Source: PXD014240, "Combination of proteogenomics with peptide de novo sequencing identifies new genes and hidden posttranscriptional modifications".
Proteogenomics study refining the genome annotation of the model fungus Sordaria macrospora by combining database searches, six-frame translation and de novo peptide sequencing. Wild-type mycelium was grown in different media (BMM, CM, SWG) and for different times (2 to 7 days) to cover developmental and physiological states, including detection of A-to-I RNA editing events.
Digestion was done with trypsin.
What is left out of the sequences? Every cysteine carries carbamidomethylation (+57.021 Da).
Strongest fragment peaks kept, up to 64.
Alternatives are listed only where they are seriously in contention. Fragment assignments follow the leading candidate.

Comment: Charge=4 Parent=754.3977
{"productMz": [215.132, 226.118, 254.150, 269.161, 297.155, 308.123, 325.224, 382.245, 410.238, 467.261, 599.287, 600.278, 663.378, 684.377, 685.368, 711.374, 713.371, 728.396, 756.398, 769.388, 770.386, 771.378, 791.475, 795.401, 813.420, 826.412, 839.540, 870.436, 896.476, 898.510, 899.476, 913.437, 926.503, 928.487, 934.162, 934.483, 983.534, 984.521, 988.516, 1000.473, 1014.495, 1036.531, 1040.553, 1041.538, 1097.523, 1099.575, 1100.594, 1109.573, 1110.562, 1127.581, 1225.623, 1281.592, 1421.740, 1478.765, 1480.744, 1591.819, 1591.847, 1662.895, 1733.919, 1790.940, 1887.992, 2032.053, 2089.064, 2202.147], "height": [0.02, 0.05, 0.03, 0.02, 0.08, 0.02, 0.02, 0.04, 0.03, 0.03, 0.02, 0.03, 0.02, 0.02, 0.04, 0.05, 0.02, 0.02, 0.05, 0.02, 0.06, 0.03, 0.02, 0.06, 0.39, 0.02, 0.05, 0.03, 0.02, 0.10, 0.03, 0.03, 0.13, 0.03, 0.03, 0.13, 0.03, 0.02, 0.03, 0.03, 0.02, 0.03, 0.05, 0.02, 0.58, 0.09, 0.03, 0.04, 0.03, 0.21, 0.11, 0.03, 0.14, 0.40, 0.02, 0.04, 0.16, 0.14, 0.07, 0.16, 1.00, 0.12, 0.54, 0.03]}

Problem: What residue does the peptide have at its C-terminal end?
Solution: The residue is arginine (R).

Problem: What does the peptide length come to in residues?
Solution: Residue count: 30.

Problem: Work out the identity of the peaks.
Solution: y4 (600.278) | y5 +L (713.371) | y6 +G (770.386) | y8 +TE (1000.473) | y9 +P (1097.523) | y10 +K (1225.623) | y12 +PV (1421.740) | y12++ (711.374) | y13 +G (1478.765) | y14 +L (1591.847) | y15 +A (1662.895) | y16 +A (1733.919) | y17 +G (1790.940) | y18 +P (1887.992) | y20 +GS (2032.053) | y21 +G (2089.064) | y22 +I (2202.147) | y28+++ (934.162) | b6 (685.368) | b7 +A (756.398) | b8 +G (813.420) | b9 +I (926.503) | b10 +G (983.534) | b11 +G (1040.553) | b12 +S (1127.581) | y21-NH3++ (1036.531) | b3-H2O (254.150) | b8-H2O (795.401) | b12-H2O (1109.573) | b12-NH3 (1110.562) | a9 (898.510) | int PGA (226.118) | int PGAA (297.155) | int PVK (325.224) | int GPVK (382.245) | int PGAAL (410.238) | int PGAALG (467.261)

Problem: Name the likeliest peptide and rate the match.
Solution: TIGREQAGIGGSPGAALGPVKPTEGLYFDR
Posterior probability: 99%